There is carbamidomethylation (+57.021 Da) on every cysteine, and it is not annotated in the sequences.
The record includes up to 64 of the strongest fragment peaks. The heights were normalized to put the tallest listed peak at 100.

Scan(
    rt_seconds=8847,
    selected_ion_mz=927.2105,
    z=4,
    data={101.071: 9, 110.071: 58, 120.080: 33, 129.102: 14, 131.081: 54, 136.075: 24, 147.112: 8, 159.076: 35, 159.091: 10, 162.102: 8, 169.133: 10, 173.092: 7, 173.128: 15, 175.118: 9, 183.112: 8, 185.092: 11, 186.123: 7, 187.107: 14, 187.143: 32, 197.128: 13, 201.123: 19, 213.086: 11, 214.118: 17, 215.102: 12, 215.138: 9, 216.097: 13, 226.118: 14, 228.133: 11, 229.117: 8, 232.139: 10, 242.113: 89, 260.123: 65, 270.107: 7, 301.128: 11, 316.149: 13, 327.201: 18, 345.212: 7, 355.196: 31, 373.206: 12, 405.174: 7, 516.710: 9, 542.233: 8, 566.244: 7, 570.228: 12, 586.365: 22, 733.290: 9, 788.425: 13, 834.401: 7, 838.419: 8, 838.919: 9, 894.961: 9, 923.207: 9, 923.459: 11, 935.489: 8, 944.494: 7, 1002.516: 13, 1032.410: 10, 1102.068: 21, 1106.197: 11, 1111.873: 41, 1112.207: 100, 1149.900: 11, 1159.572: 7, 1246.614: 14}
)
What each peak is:
175.118,y1 +R
232.139,y2 +G
586.365,y5 +QLL
788.425,y7 +SD
935.489,y8 +F
1159.572,y10 +SH
1246.614,y11 +S
838.419,y15 2+
894.961,y16 2+ +L
944.494,y17 2+ +V
1102.068,y20 2+ +SLD
1111.873,y30 3+
159.076,b2 +SA
260.123,b3 +T
373.206,b4 +L
242.113,b3-H2O
355.196,b4-H2O
131.081,a2
345.212,a4
173.092,internal-AT
173.128,internal-SL-CO
183.112,internal-SL-H2O
185.092,internal-PD-CO
186.123,internal-NV-CO
187.107,internal-VS
187.143,internal-TL-CO
197.128,internal-TL-H2O
201.123,internal-SL
213.086,internal-PD
214.118,internal-NV
215.102,internal-DV
215.138,internal-TL
216.097,internal-NT
228.133,internal-LN
229.117,internal-LD
270.107,internal-PDG
301.128,internal-YH
316.149,internal-SLD
327.201,internal-VLN
570.228,internal-PDGYH
733.290,internal-PDGYHY
101.071,imm. Q
110.071,imm. H
120.080,imm. F
136.075,imm. Y
838.919,y15 2+ 13C
1112.207,y30 3+ 13C
Candidate: SATLPDGYHYGQNVSLDVLNTTISSHFSDQLLGR, probability 0.90
PTMs: none; Mass error: +1.6 ppm; Share of listed intensity explained: 85%; Bonds covered: 14 of 33; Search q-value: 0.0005; Source protein: BMA-UNC-115, isoform b (Bma-unc-115, A0A0J9XTQ3)

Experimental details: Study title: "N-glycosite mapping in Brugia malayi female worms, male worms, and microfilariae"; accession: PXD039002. Species sampled: Brugia malayi. Recorded for this sample: material: microfilariae; time: microfilariae; treatment: PNGase F deglycosylation in 18O water; extract: total tryptic peptides (no enrichment). Enzymatic digestion was performed using trypsin. Mass spectrometer: Q Exactive. Fragmentation method: HCD.